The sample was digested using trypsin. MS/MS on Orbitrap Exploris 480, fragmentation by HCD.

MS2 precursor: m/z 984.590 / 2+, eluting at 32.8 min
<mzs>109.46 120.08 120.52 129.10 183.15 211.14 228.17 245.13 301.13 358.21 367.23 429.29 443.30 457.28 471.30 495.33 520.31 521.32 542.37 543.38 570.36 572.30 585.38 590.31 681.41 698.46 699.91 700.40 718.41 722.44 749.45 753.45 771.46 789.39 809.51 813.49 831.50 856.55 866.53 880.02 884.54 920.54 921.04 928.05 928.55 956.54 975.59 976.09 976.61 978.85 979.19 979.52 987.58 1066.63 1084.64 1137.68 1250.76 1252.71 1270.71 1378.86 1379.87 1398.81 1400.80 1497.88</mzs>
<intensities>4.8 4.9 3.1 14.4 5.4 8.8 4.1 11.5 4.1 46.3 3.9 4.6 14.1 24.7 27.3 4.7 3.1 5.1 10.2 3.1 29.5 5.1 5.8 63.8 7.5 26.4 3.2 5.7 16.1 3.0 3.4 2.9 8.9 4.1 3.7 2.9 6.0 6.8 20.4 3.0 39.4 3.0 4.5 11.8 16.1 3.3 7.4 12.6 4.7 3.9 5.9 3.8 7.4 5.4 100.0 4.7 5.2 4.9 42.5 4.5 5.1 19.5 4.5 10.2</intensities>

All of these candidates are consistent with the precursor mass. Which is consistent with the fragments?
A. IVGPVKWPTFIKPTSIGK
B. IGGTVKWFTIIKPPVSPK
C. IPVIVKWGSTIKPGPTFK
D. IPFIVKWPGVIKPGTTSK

Choose D, IPFIVKWPGVIKPGTTSK.

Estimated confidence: 99%
Peak identities:
m/z 1084.64: y11
m/z 590.31: y6
m/z 358.21: b3
m/z 1270.71: y12
m/z 884.54: b7
m/z 570.36: b5
m/z 471.30: b4
m/z 698.46: b6
m/z 457.28: int. PFIV
m/z 866.53: b7-H2O
m/z 1398.81: y13
m/z 718.41: y7
m/z 928.55: y17^2+ isotope
m/z 129.10: y1-H2O
m/z 443.30: a4
m/z 976.09: precursor-H2O^2+ isotope
m/z 928.05: y17^2+
m/z 245.13: int. PF
m/z 542.37: a5
m/z 1497.88: y14
m/z 771.46: int. PFIVKW
m/z 211.14: b2
m/z 987.58: y10
m/z 975.59: precursor-H2O^2+
m/z 856.55: a7
m/z 831.50: y8
m/z 585.38: int. PFIVK
m/z 700.40: y7-H2O
m/z 1066.63: y11-H2O
m/z 183.15: a2
m/z 1250.76: b11
m/z 1379.87: b12 isotope
m/z 1252.71: y12-H2O
m/z 120.08: F immonium
m/z 1137.68: b10
m/z 495.33: int. PGVIK
m/z 1378.86: b12
m/z 228.17: int. VK
m/z 367.23: int. PGVI
m/z 749.45: y14^2+
m/z 699.91: y13^2+
m/z 813.49: y8-H2O